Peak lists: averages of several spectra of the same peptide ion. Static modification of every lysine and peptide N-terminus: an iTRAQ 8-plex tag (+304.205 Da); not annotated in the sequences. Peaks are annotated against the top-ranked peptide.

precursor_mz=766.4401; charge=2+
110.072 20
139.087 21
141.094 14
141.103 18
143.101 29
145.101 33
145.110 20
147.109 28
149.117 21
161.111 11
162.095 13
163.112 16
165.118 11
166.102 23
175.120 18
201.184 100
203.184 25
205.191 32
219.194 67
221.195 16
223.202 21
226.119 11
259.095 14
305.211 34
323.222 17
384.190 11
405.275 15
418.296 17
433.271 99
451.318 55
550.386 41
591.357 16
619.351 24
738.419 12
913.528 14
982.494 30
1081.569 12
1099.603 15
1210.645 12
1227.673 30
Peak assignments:
y1 +K 451.318
y2 +V 550.386
y5 +FTD 913.528
y6 +W 1099.603
b1 +Q 433.271
b2 +W 619.351
b5 +FTD 982.494
b6 +V 1081.569
a1 405.275
a2 591.357
a3 738.419
tag ion 305.211
Proposed sequence: QWFTDVK (confidence 0.98)
Calculated monoisotopic mass: 1530.8656 Da
Bonds covered: 4 of 6
Protein match: Large ribosomal subunit protein bL21 (rplU, P0AG48)
Position in protein: 91-97
Taxon: Escherichia coli
Residues whose order the peaks leave open: F3-D5

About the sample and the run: The sample comes from Escherichia coli. Tandem mass spectra were obtained by HCD.